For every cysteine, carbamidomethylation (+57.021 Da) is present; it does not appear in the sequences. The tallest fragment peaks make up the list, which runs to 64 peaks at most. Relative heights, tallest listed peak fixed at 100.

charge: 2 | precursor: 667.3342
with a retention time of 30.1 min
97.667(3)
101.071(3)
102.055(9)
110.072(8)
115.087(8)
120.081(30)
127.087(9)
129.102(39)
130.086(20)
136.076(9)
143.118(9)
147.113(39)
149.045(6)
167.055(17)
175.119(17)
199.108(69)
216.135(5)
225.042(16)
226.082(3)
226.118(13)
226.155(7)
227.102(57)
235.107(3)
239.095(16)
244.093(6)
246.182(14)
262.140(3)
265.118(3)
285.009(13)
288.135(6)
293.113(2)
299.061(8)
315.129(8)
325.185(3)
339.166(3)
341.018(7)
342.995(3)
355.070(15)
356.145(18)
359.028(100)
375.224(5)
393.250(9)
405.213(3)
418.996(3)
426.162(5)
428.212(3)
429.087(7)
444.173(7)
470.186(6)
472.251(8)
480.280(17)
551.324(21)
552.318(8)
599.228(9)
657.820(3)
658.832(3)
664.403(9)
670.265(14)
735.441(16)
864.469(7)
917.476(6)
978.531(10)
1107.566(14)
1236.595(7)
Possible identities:
- PEENEAIASFVK 0.99
Modified residues: none
Formula: C59H92N14O21
Calculated monoisotopic mass: 1332.6561 Da
Precursor error: -1.7 ppm
Backbone bonds with an ion: 11 of 11
Neutral mass: 1332.654 Da
What each peak is: 199.11 -> a2, 227.10 -> b2, 129.10 -> y1-H2O, 147.11 -> y1, 120.08 -> imm(F), 551.32 -> y5, 130.09 -> y1-NH3, 356.15 -> b3, 480.28 -> y4, 735.44 -> y7, 670.27 -> b6, 246.18 -> y2, 1107.57 -> y10, 978.53 -> y9, 664.40 -> y6, 393.25 -> y3, 599.23 -> b5, 102.06 -> imm(E), 315.13 -> internal-NEA, 1236.60 -> y11, 864.47 -> y8, 444.17 -> internal-ENEA, 244.09 -> internal-EN, 470.19 -> b4, 226.08 -> internal-EN-H2O, 405.21 -> internal-ASFV, 658.83 -> precursor-NH3(2+), 428.21 -> internal-NEAI, 235.11 -> internal-SF

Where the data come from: Species sampled: Homo sapiens. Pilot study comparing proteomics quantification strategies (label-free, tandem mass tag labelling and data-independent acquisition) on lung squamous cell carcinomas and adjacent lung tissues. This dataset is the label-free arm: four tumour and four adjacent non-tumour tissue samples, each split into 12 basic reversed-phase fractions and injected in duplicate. The sample: material: lung tissue; clinical group: adjacent non-tumor lung; method: label-free LC-MS/MS, Q Exactive, basic reversed-phase fractionation; fraction: bRPLC fraction 07. The data were collected using HCD fragmentation.